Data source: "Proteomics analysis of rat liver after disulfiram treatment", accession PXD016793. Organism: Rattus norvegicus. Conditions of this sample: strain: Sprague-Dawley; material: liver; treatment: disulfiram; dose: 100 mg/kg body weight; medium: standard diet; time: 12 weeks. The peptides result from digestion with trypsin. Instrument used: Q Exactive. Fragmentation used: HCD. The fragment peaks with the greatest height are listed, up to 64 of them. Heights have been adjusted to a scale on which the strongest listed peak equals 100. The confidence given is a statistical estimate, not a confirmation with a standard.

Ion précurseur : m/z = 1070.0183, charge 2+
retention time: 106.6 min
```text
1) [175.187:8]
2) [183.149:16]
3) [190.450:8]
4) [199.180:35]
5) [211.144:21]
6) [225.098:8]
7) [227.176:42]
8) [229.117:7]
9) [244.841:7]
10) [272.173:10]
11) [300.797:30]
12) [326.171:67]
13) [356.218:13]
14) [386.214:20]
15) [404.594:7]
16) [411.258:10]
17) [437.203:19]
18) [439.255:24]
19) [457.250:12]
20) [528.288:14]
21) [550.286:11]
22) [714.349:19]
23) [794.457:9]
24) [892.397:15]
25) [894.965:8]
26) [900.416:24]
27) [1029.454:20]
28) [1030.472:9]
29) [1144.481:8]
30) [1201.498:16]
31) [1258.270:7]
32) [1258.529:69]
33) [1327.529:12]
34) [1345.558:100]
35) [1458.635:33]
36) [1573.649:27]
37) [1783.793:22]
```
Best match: LLEPLDLSGGDEGEGEAAGGPR
Conf.: very high
Modifications: none; Elemental formula: C89H143N25O36; Theoretical neutral mass: 2138.0128 Da; Explained intensity: 83%; Bond coverage: 15 of 21; Neutral mass: 2138.022 Da; Order not fixed by the main ion series: P4-L5, G13-E14, G15-E16, P21-R22
Identified fragments: y15 = 1345.558 | y14 = 1258.529 | int(PLD) = 326.171 | b2 = 227.176 | a2 = 199.180 | y16 = 1458.635 | y17 = 1573.649 | int(PLDL) = 439.255 | y10 = 900.416 | y19 = 1783.793 | int(PL) = 211.144 | y4 = 386.214 | y11 = 1029.454 | y8 = 714.349 | int(PL-CO) = 183.149 | y13 = 1201.498 | y19++ = 892.397 | y6 = 528.288 | b3 = 356.218 | y15-H2O = 1327.529 | y5 = 457.250 | y2 = 272.173 | b7 = 794.457 | y12 = 1144.481 | int(LD) = 229.117